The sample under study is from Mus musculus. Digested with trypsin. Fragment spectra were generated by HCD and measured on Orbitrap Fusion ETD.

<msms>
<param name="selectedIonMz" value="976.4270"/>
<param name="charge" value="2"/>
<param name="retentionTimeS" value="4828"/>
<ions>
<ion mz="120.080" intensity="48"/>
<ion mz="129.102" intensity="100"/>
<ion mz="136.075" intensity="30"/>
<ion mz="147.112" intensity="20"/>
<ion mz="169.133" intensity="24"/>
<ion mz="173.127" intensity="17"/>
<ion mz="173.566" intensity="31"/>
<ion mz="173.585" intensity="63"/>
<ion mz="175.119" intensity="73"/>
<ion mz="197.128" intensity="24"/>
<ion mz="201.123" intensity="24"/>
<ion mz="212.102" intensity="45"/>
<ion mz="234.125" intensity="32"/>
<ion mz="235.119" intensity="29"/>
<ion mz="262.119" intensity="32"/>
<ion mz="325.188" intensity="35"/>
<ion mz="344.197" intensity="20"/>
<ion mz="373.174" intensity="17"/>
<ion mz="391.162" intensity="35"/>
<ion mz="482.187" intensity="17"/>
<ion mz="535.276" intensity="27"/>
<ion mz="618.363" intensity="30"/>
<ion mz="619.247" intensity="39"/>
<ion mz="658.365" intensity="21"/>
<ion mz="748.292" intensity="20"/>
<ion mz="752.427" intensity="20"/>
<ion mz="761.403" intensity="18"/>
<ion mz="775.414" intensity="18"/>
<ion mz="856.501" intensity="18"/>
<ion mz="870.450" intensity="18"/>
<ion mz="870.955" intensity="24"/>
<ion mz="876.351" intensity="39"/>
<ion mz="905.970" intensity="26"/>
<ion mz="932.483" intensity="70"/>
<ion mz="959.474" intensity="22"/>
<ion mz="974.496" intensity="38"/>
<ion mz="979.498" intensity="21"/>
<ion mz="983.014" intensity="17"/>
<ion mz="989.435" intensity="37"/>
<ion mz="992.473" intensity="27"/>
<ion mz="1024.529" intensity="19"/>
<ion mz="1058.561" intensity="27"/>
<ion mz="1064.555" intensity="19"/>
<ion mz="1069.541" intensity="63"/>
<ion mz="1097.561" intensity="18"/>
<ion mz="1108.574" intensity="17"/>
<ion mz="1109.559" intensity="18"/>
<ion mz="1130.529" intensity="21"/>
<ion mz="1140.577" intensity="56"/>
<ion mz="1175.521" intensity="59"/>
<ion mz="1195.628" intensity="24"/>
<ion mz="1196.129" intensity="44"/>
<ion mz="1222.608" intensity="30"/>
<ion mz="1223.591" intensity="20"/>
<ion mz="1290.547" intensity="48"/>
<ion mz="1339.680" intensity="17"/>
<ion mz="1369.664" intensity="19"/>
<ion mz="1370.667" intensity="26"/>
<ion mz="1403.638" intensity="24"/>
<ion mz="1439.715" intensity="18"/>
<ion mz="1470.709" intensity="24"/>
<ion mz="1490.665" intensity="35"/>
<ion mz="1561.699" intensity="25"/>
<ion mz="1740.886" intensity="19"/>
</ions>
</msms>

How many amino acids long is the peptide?
Number of residues: 16.

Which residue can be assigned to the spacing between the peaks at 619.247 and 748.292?
The gap comes to 129.045. The residue that fits is glutamate (E), residue mass 129.043.

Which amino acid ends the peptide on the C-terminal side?
Arginine, i.e. R.

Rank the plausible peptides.
NFEASLDWLQEHAC(+45.99)SR, 0.99

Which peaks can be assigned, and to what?
y1 +R at 175.119, y4 +AC(+45.99)S at 482.187, y5 +H at 619.247, y6 +E at 748.292, y7 +Q at 876.351, y8 +L at 989.435, y9 +W at 1175.521, y10 +D at 1290.547, y11 +L at 1403.638, y12 +S at 1490.665, y13 +A at 1561.699, b2 +NF at 262.119, b3 +E at 391.162, a2 at 234.125, F immonium at 120.080

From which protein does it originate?
Leucine--tRNA ligase, cytoplasmic (Lars1, Q8BMJ2), residues 562 to 577.

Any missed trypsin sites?
No.

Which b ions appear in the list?
b2 and b3.

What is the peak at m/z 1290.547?
Peak m/z 1290.547 -> y10: the last 10 residues (DWLQEHACSR), charge 1+.